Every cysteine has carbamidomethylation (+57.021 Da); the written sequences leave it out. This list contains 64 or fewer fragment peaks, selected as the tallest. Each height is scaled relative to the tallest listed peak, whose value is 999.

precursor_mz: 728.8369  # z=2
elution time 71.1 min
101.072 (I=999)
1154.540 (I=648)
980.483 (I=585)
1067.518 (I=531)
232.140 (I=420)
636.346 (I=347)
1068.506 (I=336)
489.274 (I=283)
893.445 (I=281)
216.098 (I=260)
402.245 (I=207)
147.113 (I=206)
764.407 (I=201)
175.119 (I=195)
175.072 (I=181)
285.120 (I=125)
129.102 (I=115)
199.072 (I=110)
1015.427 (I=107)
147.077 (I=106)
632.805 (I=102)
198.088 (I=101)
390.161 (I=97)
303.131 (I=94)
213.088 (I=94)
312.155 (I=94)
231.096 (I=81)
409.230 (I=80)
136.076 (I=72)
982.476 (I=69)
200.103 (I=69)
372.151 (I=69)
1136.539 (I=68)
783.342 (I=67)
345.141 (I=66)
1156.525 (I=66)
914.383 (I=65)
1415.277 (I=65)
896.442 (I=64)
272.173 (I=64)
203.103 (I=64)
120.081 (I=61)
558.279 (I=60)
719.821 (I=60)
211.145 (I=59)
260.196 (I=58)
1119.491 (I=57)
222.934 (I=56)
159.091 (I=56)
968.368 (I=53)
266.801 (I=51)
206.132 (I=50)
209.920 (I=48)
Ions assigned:
y1 +R 175.119
y2 +G 232.140
y4 +GI 402.245
y5 +S 489.274
y6 +F 636.346
y7 +Q 764.407
y8 +Q[Deamidated] 893.445
y9 +S 980.483
y10 +S 1067.518
y11 +S 1154.540
b2 +SS 175.072
b3 +Q 303.131
b4 +S 390.161
y11-H2O 1136.539
y12-H2O 2+ 632.805
b3-H2O 285.120
b4-H2O 372.151
a2 147.077
parent-H2O 2+ 719.821
internal-SQ-H2O 198.088
internal-SQ 216.098
internal-SQ[Deamidated]Q 345.141
Q immonium 101.072
F immonium 120.081
Likeliest peptide: SSQSSSQ[Deamidated]QFSGIGR
Probability: 98%
Mods: deamidation on Q7 | Bonds covered: 11 of 13 | Protein's organism: Homo sapiens | Residues whose order the peaks leave open: G11-I12

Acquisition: The sample was obtained from Homo sapiens. Sample details: material: cells; extract: HLA class I bound peptides (immunoprecipitation); fraction: SCX fraction 1. Peptides were fragmented with HCD.